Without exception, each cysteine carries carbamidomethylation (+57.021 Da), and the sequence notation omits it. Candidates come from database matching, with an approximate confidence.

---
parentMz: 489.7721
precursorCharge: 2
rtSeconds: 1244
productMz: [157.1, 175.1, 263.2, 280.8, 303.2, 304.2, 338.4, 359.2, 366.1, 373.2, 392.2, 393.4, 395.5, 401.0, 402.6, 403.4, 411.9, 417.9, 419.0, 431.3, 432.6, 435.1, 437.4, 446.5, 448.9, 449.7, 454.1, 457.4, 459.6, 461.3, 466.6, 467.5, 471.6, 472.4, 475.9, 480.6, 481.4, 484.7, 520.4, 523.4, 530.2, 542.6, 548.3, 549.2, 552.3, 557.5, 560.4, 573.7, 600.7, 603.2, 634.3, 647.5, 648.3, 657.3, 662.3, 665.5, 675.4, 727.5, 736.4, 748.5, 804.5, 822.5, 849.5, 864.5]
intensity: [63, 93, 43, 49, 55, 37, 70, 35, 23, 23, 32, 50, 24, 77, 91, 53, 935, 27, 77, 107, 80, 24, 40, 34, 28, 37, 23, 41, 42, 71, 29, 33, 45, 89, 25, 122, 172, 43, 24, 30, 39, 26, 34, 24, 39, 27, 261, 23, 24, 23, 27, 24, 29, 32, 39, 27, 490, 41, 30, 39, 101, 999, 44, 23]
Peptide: GVFDEKKR
Est. probability: 0.99
Molecular formula: C43H71N13O13 | Calculated mass: 977.5294 Da | Matched intensity: 61% | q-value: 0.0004 | Neutral mass: 977.530 Da | Stretches of unproven order: G1-V2
What each peak is: {"175.1": "y1", "303.2": "y2", "431.3": "y3", "560.4": "y4", "675.4": "y5", "822.5": "y6", "411.9": "y6 2+", "304.2": "b3", "548.3": "b5", "804.5": "b7", "657.3": "y5-H2O", "530.2": "b5-H2O", "480.6": "p-H2O 2+"}

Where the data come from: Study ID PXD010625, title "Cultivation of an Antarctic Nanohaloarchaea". Conditions of this sample: run type: fraction series; organism: Candidatus Nanohaloarchaeum antarcticus with Halorubrum lacusprofundi (enrichment co-culture); material: cells (whole cell protein extract); extract: SDS-PAGE gel slice, in-gel trypsin digest; fraction: gel slice below 52 kDa. Peptides were generated by digestion with trypsin. Instrument used: Orbitrap Fusion Lumos. Fragment tolerance: 0.5 m/z.